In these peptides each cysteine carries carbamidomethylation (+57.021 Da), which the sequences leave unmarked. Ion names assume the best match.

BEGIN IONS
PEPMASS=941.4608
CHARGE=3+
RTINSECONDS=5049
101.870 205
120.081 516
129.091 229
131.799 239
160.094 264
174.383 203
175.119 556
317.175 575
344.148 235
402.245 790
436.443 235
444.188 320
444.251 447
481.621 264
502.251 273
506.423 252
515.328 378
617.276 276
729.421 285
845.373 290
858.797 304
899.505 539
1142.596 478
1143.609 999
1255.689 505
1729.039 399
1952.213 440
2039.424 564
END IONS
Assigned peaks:
y3: 402.25
y1: 175.12
y7: 899.51
Imm-F: 120.08
y10: 1255.69
y9: 1142.60
y4: 515.33
internal-VDE: 344.15
Leading candidate: FSSVDEVMMAAENGVIGWQQQIQVR (highly likely)
Modifications: none; Precursor mass error: +2.8 ppm; Intensity explained: 36%; Bonds covered: 6 of 24; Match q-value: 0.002; From protein: DNA-directed RNA polymerase subunit beta' (rpoC, A0AAE6M8H3); Location: 517-541; Precursor neutral mass: 2821.361 Da

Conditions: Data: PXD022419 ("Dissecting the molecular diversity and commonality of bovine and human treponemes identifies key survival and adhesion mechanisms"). Recorded for this sample: material: cell pellet. Protease: trypsin. Spectra from Q Exactive.